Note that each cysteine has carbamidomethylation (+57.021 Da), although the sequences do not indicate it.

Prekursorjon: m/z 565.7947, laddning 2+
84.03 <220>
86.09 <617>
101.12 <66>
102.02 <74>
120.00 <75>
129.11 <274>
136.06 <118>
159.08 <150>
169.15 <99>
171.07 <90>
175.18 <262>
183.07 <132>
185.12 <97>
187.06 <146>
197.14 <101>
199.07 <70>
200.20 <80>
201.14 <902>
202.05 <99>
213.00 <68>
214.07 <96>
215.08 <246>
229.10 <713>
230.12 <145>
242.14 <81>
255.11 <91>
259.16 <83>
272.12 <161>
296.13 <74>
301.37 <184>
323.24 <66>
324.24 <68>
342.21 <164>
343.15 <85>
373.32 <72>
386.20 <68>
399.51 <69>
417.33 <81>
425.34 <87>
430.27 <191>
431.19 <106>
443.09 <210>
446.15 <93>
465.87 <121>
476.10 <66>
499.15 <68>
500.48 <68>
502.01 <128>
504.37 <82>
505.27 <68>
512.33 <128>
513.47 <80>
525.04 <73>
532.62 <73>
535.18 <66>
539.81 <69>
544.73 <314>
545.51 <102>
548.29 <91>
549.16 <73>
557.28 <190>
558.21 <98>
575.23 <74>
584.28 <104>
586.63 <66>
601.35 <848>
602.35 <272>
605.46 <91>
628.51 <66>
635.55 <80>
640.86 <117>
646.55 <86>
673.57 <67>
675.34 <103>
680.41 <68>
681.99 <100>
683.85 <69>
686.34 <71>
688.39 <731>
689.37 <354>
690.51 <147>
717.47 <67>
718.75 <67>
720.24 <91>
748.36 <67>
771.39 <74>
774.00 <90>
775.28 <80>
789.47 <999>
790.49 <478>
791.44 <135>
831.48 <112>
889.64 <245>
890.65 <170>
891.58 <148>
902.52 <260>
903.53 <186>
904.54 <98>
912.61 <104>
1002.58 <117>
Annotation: 86.09 is L/I immonium, 175.18 is y1, 201.14 is a2, 229.10 is b2, 301.37 is y6++, 324.24 is b3-H2O, 342.21 is b3, 417.33 is y4, 425.34 is b4-H2O, 504.37 is y5, 512.33 is b5-H2O, 584.28 is y6-NH3, 601.35 is y6, 602.35 is y6 13C, 688.39 is y7, 689.37 is y7 13C, 789.47 is y8, 790.49 is y8 13C, 902.52 is y9, 903.53 is y9 13C
Best candidate: DLLTSPSGANR
Match probability: 99%
Modified residues: none
Precursor error: +1.9 ppm
Bond coverage: 7 of 10
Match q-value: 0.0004
From protein: Uncharacterized protein (TGME49_313480, S8ERD7)
Organism: Toxoplasma gondii
Measured neutral mass: 1129.575 Da
Order not fixed by the main ion series: D1-L2, G8-N10

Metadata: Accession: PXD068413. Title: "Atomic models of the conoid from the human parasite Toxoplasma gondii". Sample from Toxoplasma gondii. Protein digestion was performed with trypsin. The spectra were recorded on Orbitrap Eclipse. The fragment scans are low resolution (about ±0.5 m/z).